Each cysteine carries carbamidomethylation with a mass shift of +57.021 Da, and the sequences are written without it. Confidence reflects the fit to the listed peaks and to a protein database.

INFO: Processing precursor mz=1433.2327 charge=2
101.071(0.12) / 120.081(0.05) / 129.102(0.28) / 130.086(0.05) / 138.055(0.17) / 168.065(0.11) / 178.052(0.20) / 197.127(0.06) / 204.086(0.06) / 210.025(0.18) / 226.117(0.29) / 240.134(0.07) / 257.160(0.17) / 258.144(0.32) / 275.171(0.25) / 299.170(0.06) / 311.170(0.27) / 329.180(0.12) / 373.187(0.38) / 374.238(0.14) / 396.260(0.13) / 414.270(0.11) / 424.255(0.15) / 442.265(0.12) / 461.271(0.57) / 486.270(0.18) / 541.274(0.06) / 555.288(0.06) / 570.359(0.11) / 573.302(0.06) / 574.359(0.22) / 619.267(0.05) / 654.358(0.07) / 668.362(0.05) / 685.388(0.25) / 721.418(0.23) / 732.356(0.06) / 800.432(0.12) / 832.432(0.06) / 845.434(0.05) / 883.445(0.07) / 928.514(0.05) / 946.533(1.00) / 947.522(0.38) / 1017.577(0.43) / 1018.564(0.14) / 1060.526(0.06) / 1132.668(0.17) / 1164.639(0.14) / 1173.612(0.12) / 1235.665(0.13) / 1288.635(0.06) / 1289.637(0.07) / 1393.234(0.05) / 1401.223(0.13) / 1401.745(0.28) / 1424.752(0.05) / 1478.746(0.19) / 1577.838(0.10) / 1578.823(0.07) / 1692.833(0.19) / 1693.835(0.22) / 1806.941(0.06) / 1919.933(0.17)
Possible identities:
* AGLSLKDM(ox)DLIDVNEAFAPQFLSVQK [99%]
Modifications: oxidation on M8; Precursor error: -4.2 ppm; Intensity explained: 73%; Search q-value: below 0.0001; Protein: 3-ketoacyl-CoA thiolase, mitochondrial (Acaa2, Q8BWT1); Residues whose order the peaks leave open: A1-S4, D9-L10, N14-E15, P19-Q20, Q25-K26
Fragment ions: y8 946.533, y4 461.271, y9 1017.577, int(PQF) 373.187, y2-NH3 258.144, int(PQ) 226.117, y1-H2O 129.102, b4-H2O 311.170, b7 685.388, y2 275.171, y6 721.418, y5 574.359, y15 13C 1693.835, y13 1478.746, y15 1692.833, int(PQFL) 486.270, b18 1919.933, y2-H2O 257.160, b5-H2O 424.255, y10 1164.639, y3 374.238, y11 1235.665, b11 1173.612, b5 442.265, b4 329.180, a2 101.071, a5 414.270, b6 570.359, y14 1577.838, b12 13C 1289.637, b9-CH4SO 883.445, b12 1288.635, b10 1060.526, b8 832.432, int(PQFLS) 573.302, b7-NH3 668.362, imm F 120.081, prec-NH3++ 1424.752, y1-NH3 130.086, y8-H2O 928.514

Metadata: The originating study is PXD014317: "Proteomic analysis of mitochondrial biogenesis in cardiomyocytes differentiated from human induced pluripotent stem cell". Organisms in this study: Homo sapiens and Mus musculus. enzyme=trypsin. Instrument of acquisition: Q Exactive.